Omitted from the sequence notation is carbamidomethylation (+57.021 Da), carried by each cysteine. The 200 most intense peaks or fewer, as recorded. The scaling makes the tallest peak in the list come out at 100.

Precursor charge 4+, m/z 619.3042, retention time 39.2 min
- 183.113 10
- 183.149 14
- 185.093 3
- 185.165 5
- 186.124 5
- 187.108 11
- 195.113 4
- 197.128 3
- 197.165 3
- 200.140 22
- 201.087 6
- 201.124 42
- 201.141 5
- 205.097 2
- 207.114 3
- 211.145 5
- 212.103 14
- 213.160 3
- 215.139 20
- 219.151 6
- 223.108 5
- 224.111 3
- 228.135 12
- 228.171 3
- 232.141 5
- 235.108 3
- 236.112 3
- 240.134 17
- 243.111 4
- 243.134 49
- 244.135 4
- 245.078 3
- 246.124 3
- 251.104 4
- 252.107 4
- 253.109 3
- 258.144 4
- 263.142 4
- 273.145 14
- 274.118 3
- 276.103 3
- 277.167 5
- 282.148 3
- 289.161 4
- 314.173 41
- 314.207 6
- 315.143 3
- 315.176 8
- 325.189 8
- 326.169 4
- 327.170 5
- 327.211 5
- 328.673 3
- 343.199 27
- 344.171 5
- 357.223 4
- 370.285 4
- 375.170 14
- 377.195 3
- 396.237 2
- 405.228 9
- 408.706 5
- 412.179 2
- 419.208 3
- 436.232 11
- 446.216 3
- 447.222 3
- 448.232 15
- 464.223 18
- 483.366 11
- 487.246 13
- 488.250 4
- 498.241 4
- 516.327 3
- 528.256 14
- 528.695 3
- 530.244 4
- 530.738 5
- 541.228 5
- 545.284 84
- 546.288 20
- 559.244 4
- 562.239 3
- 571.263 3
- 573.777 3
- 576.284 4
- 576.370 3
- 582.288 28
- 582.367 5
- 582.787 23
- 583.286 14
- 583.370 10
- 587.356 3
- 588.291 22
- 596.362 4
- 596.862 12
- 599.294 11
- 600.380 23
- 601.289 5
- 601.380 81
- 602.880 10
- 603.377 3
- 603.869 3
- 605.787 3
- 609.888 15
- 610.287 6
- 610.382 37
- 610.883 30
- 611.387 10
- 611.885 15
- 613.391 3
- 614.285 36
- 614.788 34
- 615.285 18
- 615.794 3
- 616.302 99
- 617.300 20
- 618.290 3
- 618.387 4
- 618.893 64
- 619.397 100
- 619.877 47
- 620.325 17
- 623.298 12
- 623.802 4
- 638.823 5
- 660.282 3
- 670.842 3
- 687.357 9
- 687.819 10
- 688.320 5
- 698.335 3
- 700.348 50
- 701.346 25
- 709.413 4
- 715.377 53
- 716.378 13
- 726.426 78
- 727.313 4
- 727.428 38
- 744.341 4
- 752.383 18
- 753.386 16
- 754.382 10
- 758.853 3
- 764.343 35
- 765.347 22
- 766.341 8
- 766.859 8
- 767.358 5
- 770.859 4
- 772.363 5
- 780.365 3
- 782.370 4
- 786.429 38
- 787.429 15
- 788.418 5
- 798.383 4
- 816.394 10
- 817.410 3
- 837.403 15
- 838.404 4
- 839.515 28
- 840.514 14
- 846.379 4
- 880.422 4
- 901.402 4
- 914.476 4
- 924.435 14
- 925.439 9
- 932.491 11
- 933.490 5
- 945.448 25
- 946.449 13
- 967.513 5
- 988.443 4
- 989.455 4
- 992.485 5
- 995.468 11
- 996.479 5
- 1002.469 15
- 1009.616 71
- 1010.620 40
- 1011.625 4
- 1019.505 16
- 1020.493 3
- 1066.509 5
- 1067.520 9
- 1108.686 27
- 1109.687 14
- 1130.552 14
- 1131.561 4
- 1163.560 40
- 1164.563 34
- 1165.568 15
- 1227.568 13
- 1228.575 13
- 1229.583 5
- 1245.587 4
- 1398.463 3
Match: RLGCEVTEGKDEWQAVAPSWR
Reliability: 0.99
Elemental formula: C107H164N32O34S
Precursor error: +2.8 ppm
Bonds covered: 12 of 20
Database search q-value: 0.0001
Labelled peaks: 448.232 -> y3, 545.284 -> y4, 273.145 -> y4^2, 786.429 -> y7, 914.476 -> y8, 327.211 -> b3, 487.246 -> b4, 816.394 -> b7, 408.706 -> b7^2, 945.448 -> b8, 1002.469 -> b9, 1130.552 -> b10, 1245.587 -> b11, 623.298 -> b11^2, 687.819 -> b12^2, 344.171 -> y2-NH3, 528.256 -> y4-NH3, 599.294 -> y5-NH3, 698.335 -> b6-NH3, 798.383 -> b7-H2O, 464.223 -> b8-H2O^2, 1227.568 -> b11-H2O, 614.285 -> b11-H2O^2, 488.250 -> b4 13C, 546.288 -> y4 13C, 614.788 -> b11-H2O^2 13C, 615.285 -> b11-H2O^2 13C2, 623.802 -> b11^2 13C, 688.320 -> b12^2 13C, 787.429 -> y7 13C, 946.449 -> b8 13C, 1131.561 -> b10 13C, 1228.575 -> b11-H2O 13C, 1229.583 -> b11-H2O 13C2

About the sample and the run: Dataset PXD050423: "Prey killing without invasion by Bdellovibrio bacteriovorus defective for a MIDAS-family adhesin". Enzyme used for proteolysis: trypsin. Fragmentation: HCD; instrument: Q Exactive.